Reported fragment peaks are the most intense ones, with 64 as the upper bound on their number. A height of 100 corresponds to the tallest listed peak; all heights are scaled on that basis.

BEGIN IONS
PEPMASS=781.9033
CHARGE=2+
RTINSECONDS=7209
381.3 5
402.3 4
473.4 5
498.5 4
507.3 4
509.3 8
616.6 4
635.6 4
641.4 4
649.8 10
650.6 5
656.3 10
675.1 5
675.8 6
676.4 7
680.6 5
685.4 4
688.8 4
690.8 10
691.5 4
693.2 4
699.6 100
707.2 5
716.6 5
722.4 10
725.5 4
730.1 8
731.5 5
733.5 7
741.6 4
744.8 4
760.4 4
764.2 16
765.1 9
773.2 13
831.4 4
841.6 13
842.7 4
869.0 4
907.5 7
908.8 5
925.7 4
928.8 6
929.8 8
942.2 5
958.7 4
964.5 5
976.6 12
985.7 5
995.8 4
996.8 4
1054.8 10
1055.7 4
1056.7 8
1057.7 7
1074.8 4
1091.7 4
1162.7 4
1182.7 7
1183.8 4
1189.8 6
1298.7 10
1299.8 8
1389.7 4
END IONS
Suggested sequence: LGPLQFGQSQGGQVF
Assignment confidence: 0.99
Competing matches: none close
Chemical formula: C71H107N19O21 | Theoretical neutral mass: 1561.7889 Da | Error: +2.0 ppm | Matched intensity: 27% | Backbone bonds with an ion: 7 of 14 | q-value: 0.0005 | Organism: Bacillus subtilis | Termini: one end was not made by the enzyme | Order not shown by the fragments: L1-L4, G7-Q8, G11-Q13, V14-F15
Fragment ions:
b4	381.3
y5	507.3
b5	509.3
y6	635.6
b6	656.3
y7	722.4
parent-H2O 2+	773.2
b8	841.6
b8 isotope	842.7
y9	907.5
y10	1054.8
y10 isotope	1055.7
b10	1056.7
y11	1182.7
y11 isotope	1183.8
b13	1298.7
b13 isotope	1299.8

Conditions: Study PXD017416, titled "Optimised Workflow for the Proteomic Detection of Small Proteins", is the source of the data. The sample material stems from Bacillus subtilis subsp. subtilis str. 168. Experimental condition: strain: 168 trp+; material: cells; extract: trypsin digest; method: LTQ Orbitrap Elite, CID. Proteins were digested with trypsin. Fragmentation method: CID. The fragment scans are low resolution (about ±0.5 m/z).